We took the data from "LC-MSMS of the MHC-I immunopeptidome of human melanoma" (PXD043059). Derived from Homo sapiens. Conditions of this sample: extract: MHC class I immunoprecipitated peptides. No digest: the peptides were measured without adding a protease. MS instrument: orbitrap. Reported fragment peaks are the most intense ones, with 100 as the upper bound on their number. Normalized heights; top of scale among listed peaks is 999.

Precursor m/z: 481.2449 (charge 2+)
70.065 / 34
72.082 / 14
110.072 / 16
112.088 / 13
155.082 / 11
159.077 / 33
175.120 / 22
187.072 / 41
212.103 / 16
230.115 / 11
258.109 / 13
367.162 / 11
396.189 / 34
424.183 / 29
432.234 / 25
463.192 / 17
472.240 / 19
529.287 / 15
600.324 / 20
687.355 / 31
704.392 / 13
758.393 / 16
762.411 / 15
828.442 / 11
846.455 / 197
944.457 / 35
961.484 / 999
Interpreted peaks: y1 +R (175.120), y9 (846.455), b2 +DA (187.072), b3 +A (258.109), y5-NH3 (529.287), y6-NH3 (600.324), y7-NH3 (687.355), y8-NH3 (758.393), y9-H2O (828.442), a2 (159.077), a3 (230.115), precursor-H2O²⁺ (472.240), precursor (961.484), R-NH3 immonium (112.088)
Assignment: DAASAARGSR
Confidence: good, 90%
Modifications: none
Molecular formula: C36H64N16O15
Calculated mass: 960.4737 Da
Bonds covered: 4 of 9
Protein: EKC/KEOPS complex subunit LAGE3 (LAGE3, Q14657)
Position in protein: 48-57
Observed mass: 960.475 Da
Residues whose order the peaks leave open: S4-S9